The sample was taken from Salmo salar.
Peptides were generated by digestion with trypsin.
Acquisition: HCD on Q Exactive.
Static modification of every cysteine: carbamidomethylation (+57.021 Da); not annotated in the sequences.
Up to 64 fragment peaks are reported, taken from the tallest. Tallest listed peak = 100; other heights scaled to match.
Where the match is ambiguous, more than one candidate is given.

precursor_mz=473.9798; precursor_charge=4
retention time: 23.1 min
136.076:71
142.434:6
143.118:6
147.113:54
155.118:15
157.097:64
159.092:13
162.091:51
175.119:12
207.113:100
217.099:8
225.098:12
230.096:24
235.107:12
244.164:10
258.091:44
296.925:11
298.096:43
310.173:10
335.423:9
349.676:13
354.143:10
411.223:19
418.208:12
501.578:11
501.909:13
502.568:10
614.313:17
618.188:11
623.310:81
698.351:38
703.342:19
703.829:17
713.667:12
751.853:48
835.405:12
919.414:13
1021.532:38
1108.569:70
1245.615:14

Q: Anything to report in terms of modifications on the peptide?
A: No reportable modification.

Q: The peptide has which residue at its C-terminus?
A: K = lysine.

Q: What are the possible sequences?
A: GVFSPCHSEIRPDTYK, probability 99%

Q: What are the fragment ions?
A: immonium Y at 136.076; y1 at 147.113; b2 at 157.097; FS-CO internal at 207.113; FS-H2O internal at 217.099; HS internal at 225.098; PC-CO internal at 230.096; FS internal at 235.107; PC internal at 258.091; CH internal at 298.096; y2 at 310.173; HSE internal at 354.143; y3 at 411.223; y12^3 at 501.578; y12^3 iso1 at 501.909; y10-H2O^2 at 614.313; y5 at 623.310; y11^2 at 703.342; y12^2 at 751.853; y8 at 1021.532; y9 at 1108.569; y10 at 1245.615

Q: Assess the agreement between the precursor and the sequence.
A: The calculated m/z equals 473.9794; accordingly, the error equals +0.7 ppm.

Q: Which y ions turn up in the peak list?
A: y1, y2, y3, y5, y8, y9, y10, y11 and y12.